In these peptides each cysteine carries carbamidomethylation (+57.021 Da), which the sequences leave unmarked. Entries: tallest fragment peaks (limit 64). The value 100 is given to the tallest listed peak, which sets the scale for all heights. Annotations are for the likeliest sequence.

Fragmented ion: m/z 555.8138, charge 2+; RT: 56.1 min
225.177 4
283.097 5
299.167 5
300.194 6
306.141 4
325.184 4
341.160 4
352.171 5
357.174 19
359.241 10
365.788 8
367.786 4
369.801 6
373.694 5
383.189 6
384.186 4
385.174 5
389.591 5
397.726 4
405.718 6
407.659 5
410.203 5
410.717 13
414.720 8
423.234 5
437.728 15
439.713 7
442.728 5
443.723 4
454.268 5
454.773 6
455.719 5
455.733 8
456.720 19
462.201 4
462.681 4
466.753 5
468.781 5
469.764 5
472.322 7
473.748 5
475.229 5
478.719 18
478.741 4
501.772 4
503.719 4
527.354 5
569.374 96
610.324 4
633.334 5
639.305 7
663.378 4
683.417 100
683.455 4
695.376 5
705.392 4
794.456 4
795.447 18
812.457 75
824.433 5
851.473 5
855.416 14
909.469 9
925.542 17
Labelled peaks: 683.417 [y6] | 569.374 [y5] | 812.457 [y7] | 357.174 [int NLE] | 925.542 [y8] | 359.241 [y3] | 472.322 [y4] | 639.305 [b6] | 410.203 [b4-H2O] | 299.167 [b3] | 454.268 [y8-H2O++] | 325.184 [int NPL] | 397.726 [y7-H2O++]
Call: ANLENPLRLA (99%)
Chemical formula: C48H83N15O15
Calculated monoisotopic mass: 1109.6193 Da
Mass error: -5.6 ppm
Share of listed intensity explained: 52%
Cleavages seen: 6 of 9
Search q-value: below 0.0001
Species: Bos taurus
Order taken from the database: A1-N2, R8-A10

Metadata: Species sampled: Bos taurus. Proteolysis: trypsin. Data acquired on timsTOF.